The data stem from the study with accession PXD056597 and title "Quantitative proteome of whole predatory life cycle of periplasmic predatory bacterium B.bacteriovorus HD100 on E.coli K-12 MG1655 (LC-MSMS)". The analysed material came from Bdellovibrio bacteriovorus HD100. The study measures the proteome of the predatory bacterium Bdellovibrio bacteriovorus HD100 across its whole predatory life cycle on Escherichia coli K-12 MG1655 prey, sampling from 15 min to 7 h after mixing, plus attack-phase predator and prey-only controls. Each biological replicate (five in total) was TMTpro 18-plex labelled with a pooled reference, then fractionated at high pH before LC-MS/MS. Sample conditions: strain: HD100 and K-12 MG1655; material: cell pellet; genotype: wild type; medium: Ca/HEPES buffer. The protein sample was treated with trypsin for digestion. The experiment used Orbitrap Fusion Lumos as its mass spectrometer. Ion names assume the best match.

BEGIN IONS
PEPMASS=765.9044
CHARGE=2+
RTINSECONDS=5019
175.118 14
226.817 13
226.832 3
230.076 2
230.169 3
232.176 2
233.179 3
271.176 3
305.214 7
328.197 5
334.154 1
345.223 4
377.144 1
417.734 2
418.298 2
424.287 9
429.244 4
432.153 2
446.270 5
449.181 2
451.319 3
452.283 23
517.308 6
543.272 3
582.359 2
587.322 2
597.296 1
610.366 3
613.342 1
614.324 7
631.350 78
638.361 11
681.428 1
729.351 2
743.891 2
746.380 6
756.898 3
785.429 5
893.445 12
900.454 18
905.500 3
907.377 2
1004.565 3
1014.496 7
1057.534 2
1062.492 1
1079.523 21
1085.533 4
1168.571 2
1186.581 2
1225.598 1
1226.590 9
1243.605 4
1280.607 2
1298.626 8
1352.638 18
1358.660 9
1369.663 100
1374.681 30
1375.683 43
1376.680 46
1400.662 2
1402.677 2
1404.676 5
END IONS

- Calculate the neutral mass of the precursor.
  M = (m/z − 1.00728) × 2 = 1529.794 Da.

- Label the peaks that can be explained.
  631.35 [y6], 452.28 [b1], 1079.52 [y9], 900.45 [b4], 175.12 [y1], 893.45 [y8], 638.36 [b2], 424.29 [a1], 305.21 [whole tag], 614.32 [y6-NH3], 1014.50 [b5], 517.31 [y5], 746.38 [y7], 785.43 [b3], 328.20 [y3-NH3], 446.27 [y4], 429.24 [y4-NH3], 1243.61 [b8], 345.22 [y3], 1085.53 [b6], 756.90 [prec-H2O^2+], 610.37 [a2], 271.18 [y2-NH3], 1186.58 [b7], 449.18 [int WFD], 1168.57 [b7-H2O], 1057.53 [a6], 230.08 [int DN], 729.35 [y7-NH3], 1062.49 [y9-NH3], 613.34 [y6-H2O], 377.14 [int FDN], 1225.60 [b8-H2O], 334.15 [int WF]

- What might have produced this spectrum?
  (tmtpro)-FWFDNATGLR, very high, 99%

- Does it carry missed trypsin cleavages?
  No site was missed.

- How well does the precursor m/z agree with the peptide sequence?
  The calculated m/z is 765.9049, so the error is -0.6 ppm.